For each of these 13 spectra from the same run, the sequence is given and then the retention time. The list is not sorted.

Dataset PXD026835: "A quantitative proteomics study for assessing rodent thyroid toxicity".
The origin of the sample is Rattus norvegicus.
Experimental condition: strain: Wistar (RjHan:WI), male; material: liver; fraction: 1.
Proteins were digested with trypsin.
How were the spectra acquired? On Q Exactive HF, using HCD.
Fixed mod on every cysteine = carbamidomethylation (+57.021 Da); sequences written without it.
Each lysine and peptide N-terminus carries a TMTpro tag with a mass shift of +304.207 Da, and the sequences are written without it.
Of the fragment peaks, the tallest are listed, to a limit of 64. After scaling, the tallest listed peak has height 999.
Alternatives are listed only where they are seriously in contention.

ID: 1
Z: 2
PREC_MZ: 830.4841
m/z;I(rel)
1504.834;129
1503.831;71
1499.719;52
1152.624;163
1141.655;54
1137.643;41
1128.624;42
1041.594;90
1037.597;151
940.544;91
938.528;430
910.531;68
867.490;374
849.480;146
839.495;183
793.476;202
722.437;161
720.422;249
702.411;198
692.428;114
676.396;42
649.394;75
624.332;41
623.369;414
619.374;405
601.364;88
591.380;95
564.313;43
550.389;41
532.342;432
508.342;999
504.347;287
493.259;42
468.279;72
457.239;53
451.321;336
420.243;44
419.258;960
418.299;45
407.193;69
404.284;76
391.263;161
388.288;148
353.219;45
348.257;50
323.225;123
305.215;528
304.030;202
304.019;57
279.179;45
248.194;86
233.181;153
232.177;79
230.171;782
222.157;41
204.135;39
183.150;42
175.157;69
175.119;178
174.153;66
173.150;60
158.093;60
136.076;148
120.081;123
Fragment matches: 451.321 is y1, 508.342 is y2, 623.369 is y3, 722.437 is y4, 793.476 is y5, 940.544 is y6, 1041.594 is y7, 1128.624 is y8, 419.258 is b1, 532.342 is b2, 619.374 is b3, 720.422 is b4, 867.490 is b5, 938.528 is b6, 1037.597 is b7, 1152.624 is b8, 601.364 is b3-18, 702.411 is b4-18, 849.480 is b5-18, 391.263 is a1, 504.347 is a2, 591.380 is a3, 692.428 is a4, 839.495 is a5, 910.531 is a6, 407.193 is int(STFA), 120.081 is F immonium, 305.215 is tag ion
Ranked matches:
#1 NLSTFAVDGK, 0.99
RT (min): 72.4

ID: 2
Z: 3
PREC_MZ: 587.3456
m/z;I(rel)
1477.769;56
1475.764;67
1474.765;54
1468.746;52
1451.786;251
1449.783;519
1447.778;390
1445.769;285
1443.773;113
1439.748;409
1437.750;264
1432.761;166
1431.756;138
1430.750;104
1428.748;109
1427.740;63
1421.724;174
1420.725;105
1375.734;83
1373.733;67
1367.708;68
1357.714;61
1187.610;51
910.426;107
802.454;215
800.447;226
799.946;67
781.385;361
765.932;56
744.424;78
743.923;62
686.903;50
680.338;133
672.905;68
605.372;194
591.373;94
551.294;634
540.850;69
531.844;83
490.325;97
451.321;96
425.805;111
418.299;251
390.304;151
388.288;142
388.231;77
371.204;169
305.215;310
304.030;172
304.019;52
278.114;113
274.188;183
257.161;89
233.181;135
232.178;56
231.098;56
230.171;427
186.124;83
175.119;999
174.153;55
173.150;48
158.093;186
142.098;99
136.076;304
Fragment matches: 175.119 is y1, 274.188 is y2, 388.231 is y3, 551.294 is y4, 680.338 is y5, 781.385 is y6, 910.426 is y7, 418.299 is b1, 425.805 is b2^2, 490.325 is b3^2, 540.850 is b4^2, 605.372 is b5^2, 686.903 is b6^2, 743.923 is b7^2, 158.093 is y1-17, 257.161 is y2-17, 371.204 is y3-17, 531.844 is b4-18^2, 390.304 is a1, 231.098 is int(ET), 278.114 is int(YN), 136.076 is Y immonium, 305.215 is tag ion, 744.424 is b7^2 isotope
Ranked matches:
#1 LKETEYNVR, 0.99
RT (min): 47.9

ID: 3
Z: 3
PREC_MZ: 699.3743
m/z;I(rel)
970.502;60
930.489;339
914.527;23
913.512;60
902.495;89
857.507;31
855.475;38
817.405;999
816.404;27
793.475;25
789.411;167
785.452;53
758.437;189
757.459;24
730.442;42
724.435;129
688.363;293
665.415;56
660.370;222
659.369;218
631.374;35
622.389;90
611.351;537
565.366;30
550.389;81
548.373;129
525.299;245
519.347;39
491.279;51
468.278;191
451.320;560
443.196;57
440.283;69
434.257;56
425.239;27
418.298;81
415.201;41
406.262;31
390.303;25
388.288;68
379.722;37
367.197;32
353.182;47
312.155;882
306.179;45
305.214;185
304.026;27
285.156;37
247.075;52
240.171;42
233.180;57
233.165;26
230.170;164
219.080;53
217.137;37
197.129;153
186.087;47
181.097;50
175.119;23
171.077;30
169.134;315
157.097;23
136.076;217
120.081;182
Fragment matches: 451.320 is y1, 611.351 is y2, 306.179 is y2^2, 724.435 is y3, 855.475 is y4, 970.502 is y5, 468.278 is b1, 525.299 is b2, 688.363 is b3, 817.405 is b4, 930.489 is b5, 440.283 is a1, 660.370 is a3, 789.411 is a4, 902.495 is a5, 169.134 is int(PV-28), 197.129 is int(PV), 219.080 is int(DM-28), 247.075 is int(DM), 312.155 is int(PVD), 425.239 is int(IPVD), 443.196 is int(PVDM), 136.076 is Y immonium, 305.214 is tag ion
Ranked matches:
#1 YGYEIPVDMLCK, 0.99
RT (min): 99.0

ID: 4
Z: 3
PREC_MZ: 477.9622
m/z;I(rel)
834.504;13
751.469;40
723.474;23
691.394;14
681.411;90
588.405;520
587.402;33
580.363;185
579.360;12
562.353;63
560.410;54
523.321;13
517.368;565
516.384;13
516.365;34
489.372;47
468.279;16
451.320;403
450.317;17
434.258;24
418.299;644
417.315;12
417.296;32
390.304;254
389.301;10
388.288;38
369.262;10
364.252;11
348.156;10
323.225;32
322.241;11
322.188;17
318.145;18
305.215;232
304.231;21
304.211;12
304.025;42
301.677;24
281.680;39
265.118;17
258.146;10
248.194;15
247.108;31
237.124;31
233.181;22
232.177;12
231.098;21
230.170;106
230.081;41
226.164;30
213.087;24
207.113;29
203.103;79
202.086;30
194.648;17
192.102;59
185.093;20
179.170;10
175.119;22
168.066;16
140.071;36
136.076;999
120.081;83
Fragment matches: 451.320 is y1, 226.164 is y1^2, 580.363 is y2, 681.411 is y3, 418.299 is b1, 517.368 is b2, 588.405 is b3, 751.469 is b4, 562.353 is y2-18, 281.680 is y2-18^2, 834.504 is b5-18, 390.304 is a1, 489.372 is a2, 560.410 is a3, 723.474 is a4, 203.103 is int(TE-28), 213.087 is int(TE-18), 231.098 is int(TE), 237.124 is int(YT-28), 247.108 is int(YT-18), 265.118 is int(YT), 136.076 is Y immonium, 305.215 is tag ion
Ranked matches:
#1 IVAYTEK, 0.99
RT (min): 61.7

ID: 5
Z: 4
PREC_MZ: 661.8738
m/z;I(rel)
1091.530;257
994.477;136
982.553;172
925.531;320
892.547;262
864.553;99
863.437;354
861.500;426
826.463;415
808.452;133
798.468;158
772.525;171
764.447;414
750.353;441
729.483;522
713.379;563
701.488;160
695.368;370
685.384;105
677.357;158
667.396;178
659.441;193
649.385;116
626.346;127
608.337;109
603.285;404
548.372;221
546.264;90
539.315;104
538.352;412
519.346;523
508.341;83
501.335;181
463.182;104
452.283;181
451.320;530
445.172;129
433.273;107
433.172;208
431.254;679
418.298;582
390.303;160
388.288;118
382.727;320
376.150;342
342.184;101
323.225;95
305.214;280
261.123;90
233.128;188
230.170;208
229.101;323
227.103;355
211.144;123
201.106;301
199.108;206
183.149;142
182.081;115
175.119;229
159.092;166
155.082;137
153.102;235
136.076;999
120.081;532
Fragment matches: 451.320 is y1, 538.352 is y2, 667.396 is y3, 764.447 is y4, 382.727 is y4^2, 861.500 is y5, 431.254 is y5^2, 452.283 is b1, 539.315 is b2, 626.346 is b3, 713.379 is b4, 826.463 is b5, 925.531 is b6, 982.553 is b7, 649.385 is y3-18, 608.337 is b3-18, 695.368 is b4-18, 808.452 is b5-18, 685.384 is a4, 798.468 is a5, 155.082 is int(GP), 183.149 is int(LP-28), 199.108 is int(PE-28), 211.144 is int(LP), 227.103 is int(PE), 233.128 is int(PY-28), 261.123 is int(PY), 376.150 is int(PYD), 433.172 is int(GPYD), 463.182 is int(PYDS), 120.081 is F immonium, 136.076 is Y immonium, 305.214 is tag ion
Ranked matches:
#1 FSSSIVGPYDSIILPPESK, 0.99
RT (min): 107.3

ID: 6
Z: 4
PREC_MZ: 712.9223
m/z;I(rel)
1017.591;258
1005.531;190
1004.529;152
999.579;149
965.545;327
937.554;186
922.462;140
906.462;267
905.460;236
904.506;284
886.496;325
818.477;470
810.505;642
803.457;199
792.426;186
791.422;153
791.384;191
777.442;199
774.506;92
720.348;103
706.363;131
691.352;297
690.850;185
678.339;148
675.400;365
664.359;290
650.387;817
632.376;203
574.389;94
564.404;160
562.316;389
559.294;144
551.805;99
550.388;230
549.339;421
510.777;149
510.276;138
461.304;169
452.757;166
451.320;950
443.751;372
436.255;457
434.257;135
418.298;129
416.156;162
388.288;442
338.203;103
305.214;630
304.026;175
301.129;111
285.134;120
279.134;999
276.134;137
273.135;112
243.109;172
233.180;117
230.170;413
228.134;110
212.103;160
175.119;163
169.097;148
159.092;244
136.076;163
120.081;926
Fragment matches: 451.320 is y1, 550.388 is y2, 810.505 is y4, 436.255 is b1, 549.339 is b2, 650.387 is b3, 818.477 is b5, 965.545 is b6, 551.805 is b7^2, 690.850 is b9^2, 632.376 is b3-18, 937.554 is a6, 416.156 is int(HYD), 774.506 is int(DILK), 120.081 is F immonium, 136.076 is Y immonium, 305.214 is tag ion, 691.352 is b9^2 isotope
Ranked matches:
#1 MLTPAFHYDILKPYVK, 0.99
RT (min): 102.0

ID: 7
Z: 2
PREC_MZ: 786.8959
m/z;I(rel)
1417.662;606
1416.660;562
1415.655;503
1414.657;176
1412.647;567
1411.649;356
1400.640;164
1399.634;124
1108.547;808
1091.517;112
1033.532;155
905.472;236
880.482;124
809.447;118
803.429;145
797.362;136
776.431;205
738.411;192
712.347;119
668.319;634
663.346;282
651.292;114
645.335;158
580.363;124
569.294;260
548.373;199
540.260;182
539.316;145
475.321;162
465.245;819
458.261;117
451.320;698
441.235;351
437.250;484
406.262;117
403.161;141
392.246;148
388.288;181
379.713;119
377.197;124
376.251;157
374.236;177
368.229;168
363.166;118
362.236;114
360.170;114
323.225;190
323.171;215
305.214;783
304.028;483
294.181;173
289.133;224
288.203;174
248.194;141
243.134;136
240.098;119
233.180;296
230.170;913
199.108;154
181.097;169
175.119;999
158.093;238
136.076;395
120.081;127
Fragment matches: 175.119 is y1, 377.197 is y3, 540.260 is y4, 668.319 is y5, 797.362 is y6, 1108.547 is y9, 465.245 is b1, 663.346 is b3, 776.431 is b4, 905.472 is b5, 1033.532 is b6, 158.093 is y1-17, 289.133 is y2-17, 360.170 is y3-17, 651.292 is y5-17, 1091.517 is y9-17, 645.335 is b3-18, 437.250 is a1, 363.166 is int(QYA), 441.235 is int(PTLE), 569.294 is int(PTLEQ), 136.076 is Y immonium, 305.214 is tag ion
Ranked matches:
#1 CPTLEQYAMR, 0.99
RT (min): 65.0

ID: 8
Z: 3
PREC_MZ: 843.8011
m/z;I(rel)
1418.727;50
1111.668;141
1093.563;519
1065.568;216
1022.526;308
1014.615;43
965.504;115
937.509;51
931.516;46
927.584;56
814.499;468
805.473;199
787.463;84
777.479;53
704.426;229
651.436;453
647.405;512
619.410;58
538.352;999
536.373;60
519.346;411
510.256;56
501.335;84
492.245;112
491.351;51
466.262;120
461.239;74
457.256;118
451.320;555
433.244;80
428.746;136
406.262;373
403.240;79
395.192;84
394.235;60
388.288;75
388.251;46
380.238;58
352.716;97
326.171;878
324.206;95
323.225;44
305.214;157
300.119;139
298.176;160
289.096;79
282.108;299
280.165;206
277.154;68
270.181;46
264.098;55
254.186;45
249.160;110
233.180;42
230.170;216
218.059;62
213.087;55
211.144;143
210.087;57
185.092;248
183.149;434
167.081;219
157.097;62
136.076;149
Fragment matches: 451.320 is y1, 538.352 is y2, 651.436 is y3, 814.499 is y4, 927.584 is y5, 1014.615 is y6, 1111.668 is y7, 406.262 is b1, 519.346 is b2, 647.405 is b3, 704.426 is b4, 805.473 is b5, 965.504 is b6, 1022.526 is b7, 1093.563 is b8, 1418.727 is b11, 501.335 is b2-18, 787.463 is b5-18, 491.351 is a2, 619.410 is a3, 777.479 is a5, 937.509 is a6, 1065.568 is a8, 157.097 is int(PS-28), 167.081 is int(PS-18), 183.149 is int(PI-28), 185.092 is int(PS), 211.144 is int(PI), 213.087 is int(DP), 218.059 is int(CG), 249.160 is int(IY-28), 277.154 is int(IY), 280.165 is int(PSI-18), 282.108 is int(DPS-18), 289.096 is int(CGA), 298.176 is int(PSI), 300.119 is int(DPS), 326.171 is int(PID), 461.239 is int(PSIY), 510.256 is int(PIDPS), 136.076 is Y immonium, 305.214 is tag ion
Ranked matches:
#1 TLQGTCGAPIDPSIYLSK, 0.99
RT (min): 94.3

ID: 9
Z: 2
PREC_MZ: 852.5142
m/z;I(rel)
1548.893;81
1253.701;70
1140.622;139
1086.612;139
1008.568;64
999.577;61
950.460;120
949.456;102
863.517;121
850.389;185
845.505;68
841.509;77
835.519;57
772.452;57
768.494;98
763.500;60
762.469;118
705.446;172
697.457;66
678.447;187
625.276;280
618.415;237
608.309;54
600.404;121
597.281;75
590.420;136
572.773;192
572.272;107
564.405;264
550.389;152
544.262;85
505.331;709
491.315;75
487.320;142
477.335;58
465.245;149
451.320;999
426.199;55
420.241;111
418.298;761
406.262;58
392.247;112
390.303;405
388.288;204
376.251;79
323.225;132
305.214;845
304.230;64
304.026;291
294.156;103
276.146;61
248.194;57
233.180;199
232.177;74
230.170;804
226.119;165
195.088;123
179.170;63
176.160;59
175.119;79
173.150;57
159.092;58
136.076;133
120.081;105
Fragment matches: 451.320 is y1, 564.405 is y2, 678.447 is y3, 841.509 is y4, 999.577 is y6, 1086.612 is y7, 418.298 is b1, 505.331 is b2, 618.415 is b3, 705.446 is b4, 762.469 is b5, 863.517 is b6, 1140.622 is b8, 1253.701 is b9, 487.320 is b2-18, 600.404 is b3-18, 845.505 is b6-18, 1008.568 is b7-18, 390.303 is a1, 477.335 is a2, 590.420 is a3, 835.519 is a6, 136.076 is Y immonium, 305.214 is tag ion
Ranked matches:
#1 LSISGTYNLK, 0.99
Likely also present: CCPQVHGVVNDTIAFVK, charge 3, m/z 851.46; its peaks: 550.389 is y2, 625.276 is b2, 697.457 is y3, 768.494 is y4, 850.389 is b4, 949.456 is b5
RT (min): 78.0

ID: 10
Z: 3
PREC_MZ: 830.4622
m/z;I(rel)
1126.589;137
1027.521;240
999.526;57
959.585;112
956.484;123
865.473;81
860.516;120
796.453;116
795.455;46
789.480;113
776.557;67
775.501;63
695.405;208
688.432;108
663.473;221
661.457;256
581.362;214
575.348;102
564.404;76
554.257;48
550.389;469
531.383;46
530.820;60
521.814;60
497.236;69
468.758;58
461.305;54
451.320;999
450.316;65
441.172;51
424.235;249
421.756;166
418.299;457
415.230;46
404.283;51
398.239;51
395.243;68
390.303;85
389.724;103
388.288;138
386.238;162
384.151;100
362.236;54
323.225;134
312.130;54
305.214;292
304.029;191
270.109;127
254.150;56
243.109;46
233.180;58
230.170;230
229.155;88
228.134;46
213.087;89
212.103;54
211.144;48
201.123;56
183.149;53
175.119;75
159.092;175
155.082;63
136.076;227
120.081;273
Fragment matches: 451.320 is y1, 550.389 is y2, 663.473 is y3, 776.557 is y4, 418.299 is b1, 581.362 is b2, 695.405 is b3, 796.453 is b4, 956.484 is b5, 1027.521 is b6, 1126.589 is b7, 390.303 is a1, 999.526 is a6, 155.082 is int(GP), 213.087 is int(PD), 228.134 is int(NL), 270.109 is int(GPD), 384.151 is int(PDGN), 398.239 is int(GNLL), 497.236 is int(PDGNL), 120.081 is F immonium, 136.076 is Y immonium, 305.214 is tag ion
Ranked matches:
#1 LYNTCAVFGPDGNLLVK, 0.99
RT (min): 101.8

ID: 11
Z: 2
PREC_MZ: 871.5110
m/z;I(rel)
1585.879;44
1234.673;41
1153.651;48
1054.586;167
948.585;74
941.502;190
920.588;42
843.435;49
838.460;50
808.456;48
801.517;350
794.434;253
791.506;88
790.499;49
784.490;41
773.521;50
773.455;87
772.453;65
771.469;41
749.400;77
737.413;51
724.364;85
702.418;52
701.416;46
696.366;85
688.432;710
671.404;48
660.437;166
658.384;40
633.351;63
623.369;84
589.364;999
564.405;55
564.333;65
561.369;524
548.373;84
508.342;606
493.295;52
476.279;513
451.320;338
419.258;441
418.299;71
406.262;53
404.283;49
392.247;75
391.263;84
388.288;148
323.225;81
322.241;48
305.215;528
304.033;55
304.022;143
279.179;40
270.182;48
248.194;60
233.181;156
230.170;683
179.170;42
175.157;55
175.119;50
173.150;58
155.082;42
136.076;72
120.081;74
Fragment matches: 451.320 is y1, 508.342 is y2, 623.369 is y3, 737.413 is y4, 794.434 is y5, 941.502 is y6, 1054.586 is y7, 1153.651 is y8, 419.258 is b1, 476.279 is b2, 589.364 is b3, 688.432 is b4, 801.517 is b5, 948.585 is b6, 1234.673 is b9, 671.404 is b4-17, 784.490 is b5-17, 391.263 is a1, 561.369 is a3, 660.437 is a4, 773.521 is a5, 920.588 is a6, 270.182 is int(GLV), 120.081 is F immonium, 305.215 is tag ion
Ranked matches:
#1 NGLVLFGNDGK, 0.99
RT (min): 81.5

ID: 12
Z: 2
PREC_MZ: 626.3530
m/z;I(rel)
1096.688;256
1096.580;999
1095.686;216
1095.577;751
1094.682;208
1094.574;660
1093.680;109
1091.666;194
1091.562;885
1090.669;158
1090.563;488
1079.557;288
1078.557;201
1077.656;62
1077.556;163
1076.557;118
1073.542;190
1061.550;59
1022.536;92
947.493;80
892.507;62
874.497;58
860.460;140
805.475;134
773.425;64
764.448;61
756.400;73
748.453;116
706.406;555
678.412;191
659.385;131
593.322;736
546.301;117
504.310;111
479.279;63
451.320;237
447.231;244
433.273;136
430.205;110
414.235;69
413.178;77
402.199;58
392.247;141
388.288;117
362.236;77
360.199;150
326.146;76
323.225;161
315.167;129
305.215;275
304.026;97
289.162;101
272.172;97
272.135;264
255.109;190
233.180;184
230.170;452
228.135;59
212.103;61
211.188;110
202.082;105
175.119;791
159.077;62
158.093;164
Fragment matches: 175.119 is y1, 289.162 is y2, 360.199 is y3, 447.231 is y4, 546.301 is y5, 659.385 is y6, 773.425 is y7, 860.460 is y8, 392.247 is b1, 479.279 is b2, 593.322 is b3, 706.406 is b4, 805.475 is b5, 892.507 is b6, 158.093 is y1-17, 272.135 is y2-17, 430.205 is y4-17, 756.400 is y7-17, 874.497 is b6-18, 678.412 is a4, 315.167 is int(SNL), 414.235 is int(SNLV), 305.215 is tag ion
Ranked matches:
#1 SSNLVSANR, 0.99
RT (min): 33.3

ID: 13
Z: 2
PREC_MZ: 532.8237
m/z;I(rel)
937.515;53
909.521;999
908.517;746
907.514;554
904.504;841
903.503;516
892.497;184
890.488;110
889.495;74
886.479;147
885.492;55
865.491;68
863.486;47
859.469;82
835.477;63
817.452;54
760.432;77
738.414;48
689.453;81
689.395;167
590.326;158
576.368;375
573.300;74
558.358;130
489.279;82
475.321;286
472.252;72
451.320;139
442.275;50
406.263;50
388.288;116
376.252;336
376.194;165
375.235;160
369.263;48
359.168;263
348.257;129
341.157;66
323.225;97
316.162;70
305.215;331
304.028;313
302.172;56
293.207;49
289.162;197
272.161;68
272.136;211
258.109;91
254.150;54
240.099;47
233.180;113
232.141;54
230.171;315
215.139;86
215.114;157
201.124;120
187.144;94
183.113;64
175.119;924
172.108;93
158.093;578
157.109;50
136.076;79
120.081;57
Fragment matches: 175.119 is y1, 232.141 is y2, 289.162 is y3, 376.194 is y4, 489.279 is y5, 590.326 is y6, 689.395 is y7, 376.252 is b1, 475.321 is b2, 576.368 is b3, 689.453 is b4, 157.109 is y1-18, 158.093 is y1-17, 215.114 is y2-17, 272.136 is y3-17, 359.168 is y4-17, 472.252 is y5-17, 573.300 is y6-17, 558.358 is b3-18, 348.257 is a1, 302.172 is int(TLS), 305.215 is tag ion
Ranked matches:
#1 AVTLSGGR, 0.99
RT (min): 39.0